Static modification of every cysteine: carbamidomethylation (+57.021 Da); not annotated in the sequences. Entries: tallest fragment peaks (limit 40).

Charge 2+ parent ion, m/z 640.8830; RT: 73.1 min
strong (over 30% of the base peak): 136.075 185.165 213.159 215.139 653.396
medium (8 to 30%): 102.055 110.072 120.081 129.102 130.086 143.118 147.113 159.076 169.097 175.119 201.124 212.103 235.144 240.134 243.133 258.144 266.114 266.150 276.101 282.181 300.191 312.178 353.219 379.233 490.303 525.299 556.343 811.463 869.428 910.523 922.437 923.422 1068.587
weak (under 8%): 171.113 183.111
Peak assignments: 147.113 -> y1 +K, 556.343 -> y5, 653.396 -> y6 +P, 811.463 -> y8 +SA, 910.523 -> y9 +V, 213.159 -> b2 +VI, 300.191 -> b3 +S, 129.102 -> y1-H2O, 130.086 -> y1-NH3, 258.144 -> y2-NH3, 282.181 -> b3-H2O, 353.219 -> b4-H2O, 185.165 -> a2, 143.118 -> internal AV-CO, 159.076 -> internal SA, 169.097 -> internal AP, 171.113 -> internal AV, 183.111 -> internal IS-H2O, 201.124 -> internal IS, 266.150 -> internal APP, 379.233 -> internal PPAL
ID: VISAVSAPPALQK
P(correct): 99%
PTMs: none
Molecular formula: C58H101N15O17
Monoisotopic mass: 1279.7500 Da
Precursor error: +1.1 ppm
Share of listed intensity explained: 65%
Bonds covered: 7 of 12
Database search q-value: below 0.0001
Measured neutral mass: 1279.751 Da
Order taken from the database: V1-I2, S6-A7, P9-Q12

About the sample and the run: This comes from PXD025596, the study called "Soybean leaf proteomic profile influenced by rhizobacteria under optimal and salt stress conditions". The sample was obtained from Glycine max. Proteins were proteolysed with trypsin. The mass spectrometer used for acquisition was Q Exactive HF.